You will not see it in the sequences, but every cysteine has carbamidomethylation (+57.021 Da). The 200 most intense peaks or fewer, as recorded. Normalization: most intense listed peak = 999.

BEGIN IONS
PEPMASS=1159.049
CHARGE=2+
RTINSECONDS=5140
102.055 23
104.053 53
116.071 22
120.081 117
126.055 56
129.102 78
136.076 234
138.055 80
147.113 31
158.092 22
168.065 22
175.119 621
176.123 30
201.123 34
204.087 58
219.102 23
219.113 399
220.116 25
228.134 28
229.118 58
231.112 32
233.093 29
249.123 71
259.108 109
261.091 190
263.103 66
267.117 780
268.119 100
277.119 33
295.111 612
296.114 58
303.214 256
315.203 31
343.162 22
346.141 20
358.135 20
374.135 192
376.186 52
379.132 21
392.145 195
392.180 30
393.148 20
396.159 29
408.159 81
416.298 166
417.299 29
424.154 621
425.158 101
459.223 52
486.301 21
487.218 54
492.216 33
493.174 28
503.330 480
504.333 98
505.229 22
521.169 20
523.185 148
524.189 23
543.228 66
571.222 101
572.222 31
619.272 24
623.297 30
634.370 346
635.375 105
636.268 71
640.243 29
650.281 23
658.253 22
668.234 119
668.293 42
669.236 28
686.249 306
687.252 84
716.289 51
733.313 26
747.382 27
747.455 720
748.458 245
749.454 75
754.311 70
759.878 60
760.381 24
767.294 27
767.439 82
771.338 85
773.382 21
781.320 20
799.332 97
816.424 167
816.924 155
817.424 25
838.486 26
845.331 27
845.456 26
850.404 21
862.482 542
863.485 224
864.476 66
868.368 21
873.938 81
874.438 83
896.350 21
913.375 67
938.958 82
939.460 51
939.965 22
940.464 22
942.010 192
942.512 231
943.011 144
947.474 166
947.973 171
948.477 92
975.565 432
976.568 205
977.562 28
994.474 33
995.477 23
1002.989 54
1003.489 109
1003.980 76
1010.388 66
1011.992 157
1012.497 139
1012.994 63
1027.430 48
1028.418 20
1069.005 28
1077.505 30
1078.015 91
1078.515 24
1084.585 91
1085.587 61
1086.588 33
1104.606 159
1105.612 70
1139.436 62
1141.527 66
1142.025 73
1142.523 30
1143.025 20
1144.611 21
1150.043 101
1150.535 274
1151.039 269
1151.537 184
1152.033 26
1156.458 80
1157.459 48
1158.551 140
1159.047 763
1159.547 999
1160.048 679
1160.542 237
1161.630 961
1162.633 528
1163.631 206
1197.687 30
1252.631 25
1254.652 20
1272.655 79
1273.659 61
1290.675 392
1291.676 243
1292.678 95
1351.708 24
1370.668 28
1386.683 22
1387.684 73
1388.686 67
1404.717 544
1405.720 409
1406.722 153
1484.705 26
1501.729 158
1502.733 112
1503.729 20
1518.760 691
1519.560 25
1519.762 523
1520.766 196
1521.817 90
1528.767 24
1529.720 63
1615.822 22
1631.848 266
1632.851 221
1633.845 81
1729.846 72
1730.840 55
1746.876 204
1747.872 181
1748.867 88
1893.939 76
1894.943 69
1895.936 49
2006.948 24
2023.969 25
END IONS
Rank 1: YMEFDLNNEGEIDLMSLKR [secure]
Mods: none
Chemical formula: C100H157N25O34S2
Cleavages seen: 18 of 18
Protein's organism: Homo sapiens
Measured neutral mass: 2316.083 Da
Order taken from the database: none
Fragment matches:
102.055  imm(E)
104.053  imm(M)
120.081  imm(F)
136.076  imm(Y)
158.092  y1-NH3
175.119  y1
176.123  y1 13C
201.123  int(SL)
228.134  int(LN)
229.118  int(DL)
249.123  int(EF-CO)
259.108  int(EF-H2O)
261.091  int(ME)
263.103  int(FD)
267.117  a2
268.119  a2 13C
277.119  int(EF)
295.111  b2
296.114  b2 13C
303.214  y2
343.162  int(DLN)
358.135  int(NNE)
374.135  int(EFD-H2O)
376.186  int(FDL)
392.145  int(EFD)
393.148  int(EFD) 13C
396.159  a3
408.159  int(MEF)
416.298  y3
417.299  y3 13C
424.154  b3
425.158  b3 13C
486.301  y4-NH3
503.330  y4
504.333  y4 13C
505.229  int(EFDL)
523.185  int(MEFD)
524.189  int(MEFD) 13C
543.228  a4
571.222  b4
572.222  b4 13C
634.370  y5
635.375  y5 13C
658.253  a5
668.234  b5-H2O
669.236  b5-H2O 13C
686.249  b5
687.252  b5 13C
747.455  y6
748.458  y6 13C
759.878  y13^2
760.381  y13^2 13C
771.338  a6
781.320  b6-H2O
799.332  b6
816.424  y14^2
816.924  y14^2 13C
817.424  y14^2 13C2
845.456  y7-NH3
862.482  y7
863.485  y7 13C
873.938  y15^2
874.438  y15^2 13C
896.350  b7-NH3
913.375  b7
938.958  y16-NH3^2
939.460  y16-NH3^2 13C
939.965  y16-NH3^2 13C2
940.464  y16-NH3^2 13C3
947.474  y16^2
947.973  y16^2 13C
948.477  y16^2 13C2
975.565  y8
976.568  y8 13C
977.562  y8 13C2
1002.989  y17-H2O^2
1003.489  y17-NH3^2
1010.388  b8-NH3
1011.992  y17^2
1012.497  y17^2 13C
1012.994  y17^2 13C2
1069.005  y18-NH3^2
1077.505  y18^2
1104.606  y9
1105.612  y9 13C
1139.436  b9-NH3
1144.611  y10-NH3
1150.043  prec-H2O^2
1150.535  prec-NH3^2
1151.039  prec-NH3^2 13C
1151.537  prec-NH3^2 13C2
1152.033  prec-NH3^2 13C3
1156.458  b9
1157.459  b9 13C
1159.047  prec^2
1159.547  prec^2 13C
1160.048  prec^2 13C2
1160.542  prec^2 13C3
1161.630  y10
1162.633  y10 13C
1163.631  y10 13C2
1272.655  y11-H2O
1273.659  y11-H2O 13C
1290.675  y11
1291.676  y11 13C
1292.678  y11 13C2
1387.684  y12-NH3
1388.686  y12-NH3 13C
1404.717  y12
1405.720  y12 13C
1406.722  y12 13C2
1501.729  y13-NH3
1502.733  y13-NH3 13C
1503.729  y13-NH3 13C2
1518.760  y13
1519.762  y13 13C
1520.766  y13 13C2
1631.848  y14
1632.851  y14 13C
1633.845  y14 13C2
1729.846  y15-NH3
1730.840  y15-NH3 13C
1746.876  y15
1747.872  y15 13C
1748.867  y15 13C2
1893.939  y16
1894.943  y16 13C
1895.936  y16 13C2

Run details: The analysed material came from Homo sapiens. Sample conditions: material: kidney tissue; method: LC-MS/MS, Q Exactive HF. Proteins were cut into peptides with trypsin. Fragmentation used: HCD.